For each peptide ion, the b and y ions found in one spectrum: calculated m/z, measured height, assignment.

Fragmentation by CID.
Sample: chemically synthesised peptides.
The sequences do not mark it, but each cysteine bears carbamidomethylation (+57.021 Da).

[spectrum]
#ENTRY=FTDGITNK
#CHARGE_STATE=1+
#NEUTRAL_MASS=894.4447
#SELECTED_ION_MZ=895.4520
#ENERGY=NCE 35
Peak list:
'261.156' '40' [y2]
'362.203' '490' [y3]
'364.150' '30' [b3]
'421.172' '80' [b4]
'475.287' '40' [y4]
'532.309' '1000' [y5]
'534.256' '150' [b5]
'635.304' '110' [b6]
'647.336' '310' [y6]
'748.384' '60' [y7]
'749.346' '120' [b7]

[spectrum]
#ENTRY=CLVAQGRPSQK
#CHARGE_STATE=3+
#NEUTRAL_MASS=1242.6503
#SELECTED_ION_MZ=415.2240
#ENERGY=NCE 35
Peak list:
'274.122' '140' [b2]
'275.171' '20' [y2]
'336.693' '30' [y6^2+]
'373.190' '90' [b3]
'393.208' '70' [b7^2+]
'400.722' '70' [y7^2+]
'436.241' '470' [y8^2+]
'459.256' '20' [y4]
'485.775' '1000' [y9^2+]
'542.317' '90' [y10^2+]
'549.280' '40' [b10^2+]
'672.379' '10' [y6]

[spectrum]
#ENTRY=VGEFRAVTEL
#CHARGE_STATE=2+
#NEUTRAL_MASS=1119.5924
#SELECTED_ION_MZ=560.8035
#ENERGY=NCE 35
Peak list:
'261.145' '62' [y2]
'286.140' '31' [b3]
'330.677' '31' [b6^2+]
'344.703' '15' [y6^2+]
'362.192' '354' [y3]
'380.211' '15' [b7^2+]
'430.735' '77' [b8^2+]
'433.208' '108' [b4]
'461.261' '200' [y4]
'482.759' '185' [y8^2+]
'495.256' '954' [b9^2+]
'511.269' '154' [y9^2+]
'532.298' '446' [y5]
'589.309' '108' [b5]
'660.346' '415' [b6]
'688.399' '92' [y6]
'759.415' '1000' [b7]
'835.467' '123' [y7]
'860.462' '446' [b8]
'964.510' '62' [y8]
'989.505' '215' [b9]
'1021.531' '77' [y9]

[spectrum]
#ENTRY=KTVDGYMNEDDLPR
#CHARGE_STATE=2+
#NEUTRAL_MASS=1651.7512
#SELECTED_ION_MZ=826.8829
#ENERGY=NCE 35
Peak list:
'272.172' '50' [y2]
'329.218' '10' [b3]
'385.256' '300' [y3]
'398.189' '10' [b7^2+]
'444.245' '330' [b4]
'500.283' '200' [y4]
'501.267' '60' [b5]
'576.753' '20' [y9^2+]
'605.264' '10' [y10^2+]
'615.310' '100' [y5]
'662.777' '20' [y11^2+]
'664.330' '60' [b6]
'712.312' '20' [y12^2+]
'739.827' '10' [b13^2+]
'744.352' '90' [y6]
'762.835' '110' [y13^2+]
'795.371' '110' [b7]
'858.395' '180' [y7]
'909.413' '20' [b8]
'989.436' '290' [y8]
'1038.456' '40' [b9]
'1152.499' '110' [y9]
'1153.483' '270' [b10]
'1209.521' '1000' [y10]
'1268.510' '340' [b11]
'1324.547' '200' [y11]
'1381.594' '70' [b12]
'1423.616' '140' [y12]
'1478.647' '10' [b13]
'1524.663' '140' [y13]

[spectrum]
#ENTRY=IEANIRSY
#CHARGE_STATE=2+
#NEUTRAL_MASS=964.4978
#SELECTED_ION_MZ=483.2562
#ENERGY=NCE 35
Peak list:
'182.081' '40' [y1]
'243.134' '430' [b2]
'269.113' '80' [y2]
'314.171' '70' [b3]
'362.193' '10' [y6^2+]
'392.719' '30' [b7^2+]
'425.214' '180' [y3]
'426.714' '40' [y7^2+]
'428.214' '40' [b4]
'538.298' '80' [y4]
'541.298' '40' [b5]
'652.341' '170' [y5]
'697.399' '80' [b6]
'723.378' '1000' [y6]
'784.431' '40' [b7]
'852.421' '100' [y7]

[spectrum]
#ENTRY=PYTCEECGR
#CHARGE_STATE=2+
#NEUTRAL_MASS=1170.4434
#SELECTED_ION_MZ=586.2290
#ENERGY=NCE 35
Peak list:
'232.140' '30' [y2]
'261.123' '210' [b2]
'362.171' '110' [b3]
'392.171' '120' [y3]
'405.647' '10' [y6^2+]
'456.171' '70' [y7^2+]
'521.214' '140' [y4]
'522.202' '60' [b4]
'537.703' '50' [y8^2+]
'650.256' '120' [y5]
'651.244' '60' [b5]
'780.287' '50' [b6]
'810.287' '300' [y6]
'911.335' '1000' [y7]
'940.318' '20' [b7]
'1074.398' '150' [y8]

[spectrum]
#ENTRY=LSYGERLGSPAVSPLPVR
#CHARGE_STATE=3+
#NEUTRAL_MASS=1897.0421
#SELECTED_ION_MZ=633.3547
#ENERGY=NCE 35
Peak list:
'201.123' '20' [b2]
'291.192' '180' [y5^2+]
'334.708' '170' [y6^2+]
'371.240' '150' [y3]
'384.242' '30' [y7^2+]
'421.208' '20' [b4]
'468.287' '360' [y9^2+]
'482.248' '60' [b9^2+]
'484.324' '60' [y4]
'511.803' '140' [y10^2+]
'530.775' '40' [b10^2+]
'540.314' '30' [y11^2+]
'550.251' '70' [b5]
'566.293' '220' [b11^2+]
'581.377' '1000' [y5]
'596.856' '50' [y12^2+]
'615.828' '840' [b12^2+]
'659.344' '710' [b13^2+]
'668.409' '890' [y6]
'674.907' '40' [y13^2+]
'706.352' '40' [b6]
'707.870' '60' [b14^2+]
'739.428' '70' [y14^2+]
'764.412' '90' [b15^2+]
'767.477' '420' [y7]
'812.938' '30' [b16^2+]
'819.436' '50' [b7]
'838.515' '60' [y8]
'849.470' '660' [y16^2+]
'862.473' '20' [b17^2+]
'876.457' '90' [b8]
'892.986' '160' [y17^2+]
'935.567' '70' [y9]
'963.489' '310' [b9]
'1131.579' '90' [b11]
'1230.648' '70' [b12]
'1317.680' '50' [b13]

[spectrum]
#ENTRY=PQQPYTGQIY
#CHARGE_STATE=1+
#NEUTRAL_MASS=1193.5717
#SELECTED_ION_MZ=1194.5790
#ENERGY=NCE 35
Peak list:
'354.177' '60' [b3]
'581.293' '40' [y5]
'614.293' '130' [b5]
'715.341' '100' [b6]
'744.356' '10' [y6]
'772.362' '90' [b7]
'841.409' '1000' [y7]
'900.421' '350' [b8]
'969.468' '210' [y8]
'1013.505' '910' [b9]
'1097.526' '10' [y9]